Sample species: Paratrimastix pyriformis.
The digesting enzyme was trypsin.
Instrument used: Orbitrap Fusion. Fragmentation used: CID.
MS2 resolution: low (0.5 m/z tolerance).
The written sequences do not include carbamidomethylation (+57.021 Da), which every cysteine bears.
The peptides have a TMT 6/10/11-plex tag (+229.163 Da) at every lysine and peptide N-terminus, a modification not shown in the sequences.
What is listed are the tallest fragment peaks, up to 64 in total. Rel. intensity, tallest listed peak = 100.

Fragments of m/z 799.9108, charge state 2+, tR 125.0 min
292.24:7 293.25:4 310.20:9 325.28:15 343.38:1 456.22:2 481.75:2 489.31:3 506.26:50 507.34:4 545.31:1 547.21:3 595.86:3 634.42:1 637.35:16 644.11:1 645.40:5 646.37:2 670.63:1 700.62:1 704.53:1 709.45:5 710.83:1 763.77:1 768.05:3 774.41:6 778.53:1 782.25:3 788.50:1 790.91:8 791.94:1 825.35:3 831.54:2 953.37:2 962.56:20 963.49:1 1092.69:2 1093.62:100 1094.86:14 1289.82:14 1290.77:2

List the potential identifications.
ITTTQGMMPVQY
Assignment confidence: firm, 99%

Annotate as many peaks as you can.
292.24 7 y2-H2O
293.25 4 n/a
310.20 9 y2
325.28 15 n/a
343.38 1 n/a
456.22 2 n/a
481.75 2 n/a
489.31 3 y4-NH3
506.26 50 y4
507.34 4 y4 isotope
545.31 1 n/a
547.21 3 n/a
595.86 3 n/a
634.42 1 n/a
637.35 16 y5
644.11 1 n/a
645.40 5 n/a
646.37 2 n/a
670.63 1 n/a
700.62 1 n/a
704.53 1 n/a
709.45 5 n/a
710.83 1 n/a
763.77 1 n/a
768.05 3 n/a
774.41 6 b5
778.53 1 n/a
782.25 3 n/a
788.50 1 n/a
790.91 8 precursor-H2O++
791.94 1 n/a
825.35 3 y7
831.54 2 b6
953.37 2 n/a
962.56 20 b7
963.49 1 b7 isotope
1092.69 2 n/a
1093.62 100 b8
1094.86 14 n/a
1289.82 14 b10
1290.77 2 b10 isotope

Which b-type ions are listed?
b5, b6, b7, b8 and b10.

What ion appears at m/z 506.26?
At m/z 506.26: y4, corresponding to the last 4 residues (PVQY), charge 1+.

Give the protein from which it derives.
Saposin B-type domain-containing protein (PAPYR_2130, A0ABQ8UW07), residues 225 to 236.